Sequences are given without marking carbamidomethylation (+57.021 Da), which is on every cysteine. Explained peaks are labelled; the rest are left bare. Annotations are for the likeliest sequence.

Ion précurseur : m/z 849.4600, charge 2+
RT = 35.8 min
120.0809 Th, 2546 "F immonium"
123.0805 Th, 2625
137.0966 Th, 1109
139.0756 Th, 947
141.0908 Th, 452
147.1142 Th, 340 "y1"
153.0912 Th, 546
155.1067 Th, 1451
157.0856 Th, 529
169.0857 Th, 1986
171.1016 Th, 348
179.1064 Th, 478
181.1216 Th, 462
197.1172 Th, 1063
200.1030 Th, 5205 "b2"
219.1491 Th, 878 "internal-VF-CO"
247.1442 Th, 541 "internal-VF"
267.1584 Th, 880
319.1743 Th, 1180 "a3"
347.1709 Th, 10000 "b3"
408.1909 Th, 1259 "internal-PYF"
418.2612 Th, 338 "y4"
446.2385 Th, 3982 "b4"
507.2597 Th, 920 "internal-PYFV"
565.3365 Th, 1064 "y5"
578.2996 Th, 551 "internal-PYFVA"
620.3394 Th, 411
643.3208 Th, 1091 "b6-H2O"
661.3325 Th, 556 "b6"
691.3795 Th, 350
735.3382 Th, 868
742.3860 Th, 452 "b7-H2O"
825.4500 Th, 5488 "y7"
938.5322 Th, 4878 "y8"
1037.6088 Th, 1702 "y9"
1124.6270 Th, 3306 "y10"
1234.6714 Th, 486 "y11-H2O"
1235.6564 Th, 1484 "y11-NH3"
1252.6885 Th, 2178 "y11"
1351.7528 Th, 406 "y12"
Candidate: (carb)-GVFVQSVLPYFVATK
Assignment confidence: 0.90
Calculated mass: 1696.9188 Da
Mass error: -7.9 ppm
Share of listed intensity explained: 78%
Bonds covered: 10 of 14
From protein: Very-long-chain 3-oxoacyl-CoA reductase (HSD17B12, Q53GQ0)
Position in protein: 224-238
Residues whose order the peaks leave open: G1-V2, P9-Y10, V12-T14

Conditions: The origin of the sample is Homo sapiens. Conditions of this sample: run type: fraction series; strain: HEK293; material: cells; fraction: 18. Proteins were subjected to digestion with trypsin. Which fragmentation method? HCD.